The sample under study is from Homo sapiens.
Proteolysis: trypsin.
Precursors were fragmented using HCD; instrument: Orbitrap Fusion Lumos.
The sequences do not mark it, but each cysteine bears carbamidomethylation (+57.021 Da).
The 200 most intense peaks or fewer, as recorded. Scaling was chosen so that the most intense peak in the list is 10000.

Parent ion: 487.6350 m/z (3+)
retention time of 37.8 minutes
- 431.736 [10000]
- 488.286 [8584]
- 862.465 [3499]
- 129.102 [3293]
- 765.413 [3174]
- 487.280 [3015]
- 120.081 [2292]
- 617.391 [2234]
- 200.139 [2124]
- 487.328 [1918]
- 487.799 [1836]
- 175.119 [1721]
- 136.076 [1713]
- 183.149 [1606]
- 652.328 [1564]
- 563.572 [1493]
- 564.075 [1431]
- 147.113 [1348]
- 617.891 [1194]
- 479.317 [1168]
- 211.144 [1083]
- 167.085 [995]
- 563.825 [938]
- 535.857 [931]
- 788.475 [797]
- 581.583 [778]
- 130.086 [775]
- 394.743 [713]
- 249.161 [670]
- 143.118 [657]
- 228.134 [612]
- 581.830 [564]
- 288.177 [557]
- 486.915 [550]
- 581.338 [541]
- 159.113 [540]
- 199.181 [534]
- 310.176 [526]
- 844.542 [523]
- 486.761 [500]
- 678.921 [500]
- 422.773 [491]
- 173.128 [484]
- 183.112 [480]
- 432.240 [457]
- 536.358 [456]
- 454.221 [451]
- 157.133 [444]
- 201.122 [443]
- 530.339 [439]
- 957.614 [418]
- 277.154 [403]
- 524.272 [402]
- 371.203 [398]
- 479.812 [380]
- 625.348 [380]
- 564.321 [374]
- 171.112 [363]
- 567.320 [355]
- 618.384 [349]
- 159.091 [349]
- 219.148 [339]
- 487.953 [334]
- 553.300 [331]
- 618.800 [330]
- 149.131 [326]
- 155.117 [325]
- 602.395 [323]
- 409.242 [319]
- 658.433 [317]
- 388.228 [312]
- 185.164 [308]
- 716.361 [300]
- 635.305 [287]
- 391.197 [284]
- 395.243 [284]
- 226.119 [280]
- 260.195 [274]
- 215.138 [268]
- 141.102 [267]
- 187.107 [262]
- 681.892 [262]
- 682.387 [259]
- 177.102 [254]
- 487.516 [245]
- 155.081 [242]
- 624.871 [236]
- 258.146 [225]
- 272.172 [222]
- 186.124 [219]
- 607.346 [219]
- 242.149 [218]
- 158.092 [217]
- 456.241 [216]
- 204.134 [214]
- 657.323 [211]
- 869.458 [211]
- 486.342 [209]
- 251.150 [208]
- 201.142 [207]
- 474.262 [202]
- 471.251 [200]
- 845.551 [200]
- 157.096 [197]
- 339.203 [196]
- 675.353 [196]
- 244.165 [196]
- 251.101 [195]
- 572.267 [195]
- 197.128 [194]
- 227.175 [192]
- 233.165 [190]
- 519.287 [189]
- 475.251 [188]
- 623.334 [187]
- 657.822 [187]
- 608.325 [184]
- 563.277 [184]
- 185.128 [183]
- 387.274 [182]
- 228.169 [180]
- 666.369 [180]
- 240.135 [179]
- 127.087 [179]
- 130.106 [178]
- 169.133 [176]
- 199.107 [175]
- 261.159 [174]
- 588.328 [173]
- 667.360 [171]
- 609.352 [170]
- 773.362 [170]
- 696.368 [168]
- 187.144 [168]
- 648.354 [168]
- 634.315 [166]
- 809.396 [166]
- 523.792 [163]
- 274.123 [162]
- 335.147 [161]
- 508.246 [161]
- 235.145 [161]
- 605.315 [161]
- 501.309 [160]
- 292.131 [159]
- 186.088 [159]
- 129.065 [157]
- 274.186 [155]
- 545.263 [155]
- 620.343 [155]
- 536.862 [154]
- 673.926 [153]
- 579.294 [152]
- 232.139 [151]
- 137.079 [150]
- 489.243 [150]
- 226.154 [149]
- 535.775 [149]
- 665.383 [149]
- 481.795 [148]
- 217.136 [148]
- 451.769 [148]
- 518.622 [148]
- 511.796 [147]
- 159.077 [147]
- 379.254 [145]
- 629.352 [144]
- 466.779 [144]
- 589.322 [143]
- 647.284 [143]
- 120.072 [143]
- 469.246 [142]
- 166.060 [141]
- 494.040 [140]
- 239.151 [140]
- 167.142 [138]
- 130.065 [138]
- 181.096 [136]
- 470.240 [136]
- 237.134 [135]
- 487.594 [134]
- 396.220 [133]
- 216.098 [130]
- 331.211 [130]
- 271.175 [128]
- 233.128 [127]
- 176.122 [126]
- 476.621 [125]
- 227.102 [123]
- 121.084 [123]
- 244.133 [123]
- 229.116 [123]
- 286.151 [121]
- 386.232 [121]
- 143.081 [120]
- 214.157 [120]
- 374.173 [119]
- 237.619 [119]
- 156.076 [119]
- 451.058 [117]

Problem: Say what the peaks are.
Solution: 175.119 (y1), 232.139 (y2), 530.339 (y5), 658.433 (y6), 379.254 (y7++), 844.542 (y8), 422.773 (y8++), 957.614 (y9), 479.317 (y9++), 535.857 (y10++), 617.391 (y11++), 673.926 (y12++), 228.134 (b2), 391.197 (b3), 158.092 (y1-NH3), 374.173 (b3-NH3), 200.139 (a2), 136.076 (immonium Y), 137.079 (immonium Y M+1), 176.122 (y1 M+1), 201.142 (a2 M+1), 536.358 (y10++ M+1), 536.862 (y10++ M+2), 617.891 (y11++ M+1), 845.551 (y8 M+1)

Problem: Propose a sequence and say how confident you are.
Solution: NLYIISVKGIKGR
Assignment confidence: 99%

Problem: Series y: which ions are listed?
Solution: y1, y2, y5, y6, y7, y8, y9, y10, y11 and y12.